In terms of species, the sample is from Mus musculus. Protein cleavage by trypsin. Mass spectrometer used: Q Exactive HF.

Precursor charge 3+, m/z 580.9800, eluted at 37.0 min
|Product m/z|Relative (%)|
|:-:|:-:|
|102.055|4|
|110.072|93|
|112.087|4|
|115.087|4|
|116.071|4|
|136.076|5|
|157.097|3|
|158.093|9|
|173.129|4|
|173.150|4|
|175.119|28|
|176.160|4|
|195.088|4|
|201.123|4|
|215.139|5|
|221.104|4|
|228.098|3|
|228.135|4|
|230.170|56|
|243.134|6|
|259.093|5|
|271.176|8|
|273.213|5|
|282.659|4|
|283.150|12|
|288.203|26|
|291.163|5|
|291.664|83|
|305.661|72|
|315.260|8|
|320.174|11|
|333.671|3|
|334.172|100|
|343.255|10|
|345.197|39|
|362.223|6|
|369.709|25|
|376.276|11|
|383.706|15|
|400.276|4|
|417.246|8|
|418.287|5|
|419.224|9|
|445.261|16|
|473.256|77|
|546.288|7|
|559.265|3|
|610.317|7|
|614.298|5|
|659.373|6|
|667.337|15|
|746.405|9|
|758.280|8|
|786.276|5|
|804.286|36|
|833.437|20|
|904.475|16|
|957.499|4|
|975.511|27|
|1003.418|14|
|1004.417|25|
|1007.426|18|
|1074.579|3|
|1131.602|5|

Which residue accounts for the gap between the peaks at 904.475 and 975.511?
The separation is 71.036, consistent with alanine (A) at residue mass 71.037.

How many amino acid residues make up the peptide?
The peptide has 14 residues.

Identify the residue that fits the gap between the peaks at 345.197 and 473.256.
The distance between the peaks is 128.059, which fits the residue mass of glutamine (Q), 128.059.

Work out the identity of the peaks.
102.055 = E immonium, 110.072 = H immonium, 112.087 = R-NH3 immonium, 157.097 = int. GV, 158.093 = y1-NH3, 173.129 = int. SL-CO, 175.119 = y1, 195.088 = int. HG, 201.123 = int. SL, 215.139 = int. LE-CO, 228.135 = int. GVA, 230.170 = intact tag, 243.134 = int. LE, 259.093 = int. EE, 271.176 = y2-NH3, 288.203 = y2, 305.661 = b3^2, 334.172 = b4^2, 345.197 = b1, 383.706 = b5^2, 417.246 = y3, 419.224 = b6^2, 445.261 = a2, 473.256 = b2, 546.288 = y4, 610.317 = b3, 659.373 = y5, 667.337 = b4, 746.405 = y6, 833.437 = y7, 904.475 = y8, 957.499 = y9-H2O, 975.511 = y9, 1074.579 = y10, 1131.602 = y11

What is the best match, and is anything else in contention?
[TMT6plex]-DQHGVAASSLEELR
Posterior probability: 90%
Close rivals: none

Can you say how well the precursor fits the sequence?
The mass error is +10.1 ppm, as the calculated m/z is 580.9741.

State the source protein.
DNA fragmentation factor subunit alpha (Dffa, O54786), residues 30 to 43.

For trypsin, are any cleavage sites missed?
No missed cleavages.

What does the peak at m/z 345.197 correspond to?
m/z 345.197: b1, the first residue (D), charge 1+.